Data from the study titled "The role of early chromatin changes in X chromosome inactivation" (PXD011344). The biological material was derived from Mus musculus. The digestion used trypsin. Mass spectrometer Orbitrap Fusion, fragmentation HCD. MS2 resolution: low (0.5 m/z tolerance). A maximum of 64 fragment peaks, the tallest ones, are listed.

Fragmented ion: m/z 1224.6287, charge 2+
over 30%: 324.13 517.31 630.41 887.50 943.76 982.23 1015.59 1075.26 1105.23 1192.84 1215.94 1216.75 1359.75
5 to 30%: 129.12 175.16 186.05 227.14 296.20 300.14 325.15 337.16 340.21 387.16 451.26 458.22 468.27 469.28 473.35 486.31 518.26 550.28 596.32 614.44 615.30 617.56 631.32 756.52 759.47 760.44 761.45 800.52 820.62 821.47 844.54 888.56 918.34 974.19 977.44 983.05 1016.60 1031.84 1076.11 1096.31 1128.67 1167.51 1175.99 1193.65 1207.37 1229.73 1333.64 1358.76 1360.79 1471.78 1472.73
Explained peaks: 175.16 (y(1) +R), 517.31 (y(5)), 630.41 (y(6) +L), 759.47 (y(7) +E), 887.50 (y(8) +Q), 1015.59 (y(9) +K), 1128.67 (y(10) +L), 1229.73 (y(11) +T), 1358.76 (y(12) +E), 1471.78 (y(13) +I), 982.23 (y(17)²⁺), 1031.84 (y(18)²⁺ +V), 1075.26 (y(19)²⁺ +S), 300.14 (b(4)), 387.16 (b(5) +S), 486.31 (b(6) +V), 614.44 (b(7) +Q), 761.45 (b(8) +F), 977.44 (b(10) +TD), 468.27 (b(6)-H2O), 596.32 (b(7)-H2O), 458.22 (a(6)), 844.54 (b(9)-H2O or y(15)²⁺), 1215.94 (prec-H2O²⁺), 518.26 (y(5)+i), 615.30 (b(7)+i), 631.32 (y(6)+i), 760.44 (y(7)+i), 888.56 (y(8)+i), 1016.60 (y(9)+i), 1472.73 (y(13)+i)
Likeliest peptide: GGGQSVQFTDIETLKQELPTGSR
Match probability: 90%
Mods: none
Formula: C104H170N30O38
Precursor error: +5.6 ppm
Matched intensity: 55%
Bond coverage: 15 of 22
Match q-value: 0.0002
Organism: Mus musculus
Precursor neutral mass: 2447.243 Da